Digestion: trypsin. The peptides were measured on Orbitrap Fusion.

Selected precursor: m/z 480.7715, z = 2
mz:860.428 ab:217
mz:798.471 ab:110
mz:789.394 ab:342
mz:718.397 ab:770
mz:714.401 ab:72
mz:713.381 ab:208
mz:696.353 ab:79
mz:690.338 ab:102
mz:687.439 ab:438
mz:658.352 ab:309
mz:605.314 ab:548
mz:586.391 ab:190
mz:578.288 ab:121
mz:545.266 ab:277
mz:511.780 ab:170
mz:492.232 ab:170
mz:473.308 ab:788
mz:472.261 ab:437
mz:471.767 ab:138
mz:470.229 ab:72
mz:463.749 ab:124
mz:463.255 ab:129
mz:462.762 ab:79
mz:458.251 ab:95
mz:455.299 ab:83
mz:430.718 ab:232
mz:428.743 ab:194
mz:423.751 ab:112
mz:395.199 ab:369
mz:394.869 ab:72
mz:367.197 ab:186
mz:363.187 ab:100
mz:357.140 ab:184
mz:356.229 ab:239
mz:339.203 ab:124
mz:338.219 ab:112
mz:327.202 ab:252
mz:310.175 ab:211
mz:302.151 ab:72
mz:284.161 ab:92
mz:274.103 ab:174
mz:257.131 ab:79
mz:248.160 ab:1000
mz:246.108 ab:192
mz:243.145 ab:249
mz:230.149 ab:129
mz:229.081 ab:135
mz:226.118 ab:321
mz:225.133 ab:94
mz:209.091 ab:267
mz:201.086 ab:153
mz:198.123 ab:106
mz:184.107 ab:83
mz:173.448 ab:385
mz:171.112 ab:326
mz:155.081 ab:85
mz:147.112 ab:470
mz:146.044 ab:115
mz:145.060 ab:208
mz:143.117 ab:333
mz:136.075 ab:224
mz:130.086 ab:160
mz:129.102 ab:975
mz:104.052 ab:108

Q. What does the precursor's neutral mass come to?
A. 959.528 Da = 2 × (m/z − 1.00728).

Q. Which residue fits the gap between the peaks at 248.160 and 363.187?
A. Gap: 115.027 | Match: aspartate (D) | Residue mass: 115.027

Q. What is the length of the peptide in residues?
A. It contains 8 residues.

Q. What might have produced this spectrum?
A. NKLIEDTK (0.99)

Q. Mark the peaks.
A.
  248.160 y2
  129.102 y1-H2O
  718.397 y6
  605.314 y5
  147.112 y1
  472.261 precursor-NH3^2+
  226.118 b2-NH3
  243.145 b2
  356.229 b3
  713.381 b6
  492.232 y4
  130.086 y1-NH3
  471.767 precursor-H2O^2+
  230.149 y2-H2O
  339.203 b3-NH3
  338.219 b3-H2O
  423.751 y7^2+
  363.187 y3
  225.133 b2-H2O
  696.353 b6-NH3

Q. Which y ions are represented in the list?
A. y1, y2, y3, y4, y5, y6 and y7.

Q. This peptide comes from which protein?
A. Translation initiation factor IF-2 (infB, C0D3R2, [Clostridium] asparagiforme), residues 515 to 522; number of other genes with the same peptide: 1.

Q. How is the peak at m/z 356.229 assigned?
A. mz=356.229; ion=b3; description=the first 3 residues (NKL), charge 1+